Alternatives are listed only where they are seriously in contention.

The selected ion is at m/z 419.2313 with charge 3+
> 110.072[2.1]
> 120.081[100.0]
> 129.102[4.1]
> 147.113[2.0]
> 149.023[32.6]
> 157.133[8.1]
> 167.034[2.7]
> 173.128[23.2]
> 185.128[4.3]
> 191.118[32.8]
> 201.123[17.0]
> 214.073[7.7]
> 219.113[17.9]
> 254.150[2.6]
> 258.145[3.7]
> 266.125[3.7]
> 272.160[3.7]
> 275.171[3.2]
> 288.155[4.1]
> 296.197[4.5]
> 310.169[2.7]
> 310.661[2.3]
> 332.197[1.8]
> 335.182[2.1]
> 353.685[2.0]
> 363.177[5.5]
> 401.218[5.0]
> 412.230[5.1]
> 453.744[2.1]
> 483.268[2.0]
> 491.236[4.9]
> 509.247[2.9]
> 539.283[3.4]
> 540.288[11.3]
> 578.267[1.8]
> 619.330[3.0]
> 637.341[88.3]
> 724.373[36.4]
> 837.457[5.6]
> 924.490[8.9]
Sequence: FALSLSPGAHQK (firm)
Mods: none
Intensity explained: 87%
Protein: Myeloid differentiation primary response protein MyD88 (MYD88, Q99836)
Location: 239-250
Protein's organism: Homo sapiens
Annotated peaks: {"110.072": "H immonium", "120.081": "F immonium", "129.102": "y1-18", "147.113": "y1", "157.133": "internal-AL-28", "173.128": "internal-LS-28", "185.128": "internal-AL", "191.118": "a2", "201.123": "internal-LS", "219.113": "b2", "254.150": "internal-ALS-18", "258.145": "y2-17", "266.125": "internal-HQ", "272.160": "internal-ALS", "275.171": "y2", "288.155": "internal-SLS", "310.661": "y6-17^2", "332.197": "b3", "353.685": "y7-18^2", "363.177": "internal-PGAH", "401.218": "b4-18", "412.230": "y3", "453.744": "y9-18^2", "483.268": "y4", "491.236": "internal-PGAHQ", "540.288": "y5", "637.341": "y6", "724.373": "y7", "837.457": "y8", "924.490": "y9"}

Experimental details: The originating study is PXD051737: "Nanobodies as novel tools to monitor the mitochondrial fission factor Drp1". Species: Homo sapiens. Experimental condition: strain: U2OS; material: cell lysate pull-down (bound fraction); extract: nanotrap immunoprecipitation. Protein digestion was performed with trypsin. The mass spectrometer used for acquisition was Q Exactive HF. Where isotope peaks gave a fragment's charge, it was converted to its singly charged m/z.